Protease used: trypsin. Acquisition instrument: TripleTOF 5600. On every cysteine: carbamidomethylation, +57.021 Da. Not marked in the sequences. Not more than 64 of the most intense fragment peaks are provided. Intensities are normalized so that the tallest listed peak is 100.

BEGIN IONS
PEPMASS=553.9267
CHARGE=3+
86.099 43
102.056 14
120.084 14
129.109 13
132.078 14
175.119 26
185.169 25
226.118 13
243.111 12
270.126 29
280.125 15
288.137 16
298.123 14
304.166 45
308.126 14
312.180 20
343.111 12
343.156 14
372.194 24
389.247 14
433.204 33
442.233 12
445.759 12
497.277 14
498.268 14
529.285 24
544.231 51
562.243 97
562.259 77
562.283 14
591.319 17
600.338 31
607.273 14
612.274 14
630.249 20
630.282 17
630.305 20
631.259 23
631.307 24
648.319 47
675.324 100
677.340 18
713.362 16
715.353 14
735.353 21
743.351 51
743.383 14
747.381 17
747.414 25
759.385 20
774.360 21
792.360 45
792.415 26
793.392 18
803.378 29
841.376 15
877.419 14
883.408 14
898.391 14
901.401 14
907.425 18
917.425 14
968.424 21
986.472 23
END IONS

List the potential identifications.
KQDEEINQIEEER 0.99

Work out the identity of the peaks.
y(1) = 175.119 | y(2) = 304.166 | y(3) = 433.204 | y(4) = 562.243 | y(5) = 675.324 | y(6) = 803.378 | y(7) = 917.425 | b(3) = 372.194 | b(5) = 630.282 | b(6) = 743.351 | y(4)-H2O = 544.231 | b(5)-H2O = 612.274 | b(8)-NH3 = 968.424 | imm(L/I) = 86.099 | imm(E) = 102.056